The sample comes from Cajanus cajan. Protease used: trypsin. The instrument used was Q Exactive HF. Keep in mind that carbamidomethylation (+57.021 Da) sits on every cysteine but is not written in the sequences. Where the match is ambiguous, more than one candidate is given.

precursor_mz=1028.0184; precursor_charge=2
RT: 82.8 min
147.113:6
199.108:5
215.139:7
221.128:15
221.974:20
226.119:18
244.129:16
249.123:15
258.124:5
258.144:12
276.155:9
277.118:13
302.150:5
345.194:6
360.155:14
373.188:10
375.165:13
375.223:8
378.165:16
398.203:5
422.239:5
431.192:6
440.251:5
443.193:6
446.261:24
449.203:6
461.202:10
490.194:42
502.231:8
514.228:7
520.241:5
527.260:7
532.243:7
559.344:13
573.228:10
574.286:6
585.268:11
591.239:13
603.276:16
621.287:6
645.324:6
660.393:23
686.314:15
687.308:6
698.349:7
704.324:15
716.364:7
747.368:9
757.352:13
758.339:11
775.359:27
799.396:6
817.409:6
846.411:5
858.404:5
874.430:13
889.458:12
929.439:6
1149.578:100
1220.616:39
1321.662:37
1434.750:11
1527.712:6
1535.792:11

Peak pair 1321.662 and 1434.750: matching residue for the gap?
With a residue mass of 113.084, leucine or isoleucine (L/I) matches the gap of 113.088.

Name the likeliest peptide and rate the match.
1. AATFETLTAPYNDTLAVEK | 0.99

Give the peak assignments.
y1 +K 147.113, y2 +E 276.155, y3 +V 375.223, y4 +A 446.261, y5 +L 559.344, y6 +T 660.393, y8 +ND 889.458, y10 +PY 1149.578, y11 +A 1220.616, y12 +T 1321.662, y13 +L 1434.750, y14 +T 1535.792, b3 +AAT 244.129, b5 +FE 520.241, b6 +T 621.287, y2-H2O 258.144, b3-H2O 226.119, b4-H2O 373.188, b5-H2O 502.231, b6-H2O 603.276, b7-H2O 716.364, b8-H2O 817.409, int. TL 215.139, int. TF-CO 221.128, int. TF 249.123, int. FE 277.118, int. TFE-H2O 360.155, int. PYN 375.165, int. TFE 378.165, int. ATFE 449.203, int. PYND 490.194, int. PYNDT 591.239, int. PYNDTL 704.324

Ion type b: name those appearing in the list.
b3, b5 and b6.

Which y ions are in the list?
y1, y2, y3, y4, y5, y6, y8, y10, y11, y12, y13 and y14.

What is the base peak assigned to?
m/z 1149.578: y10, the last 10 residues (PYNDTLAVEK), charge 1+.

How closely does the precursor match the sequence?
Against the calculated m/z of 1028.0177, the error is +0.7 ppm.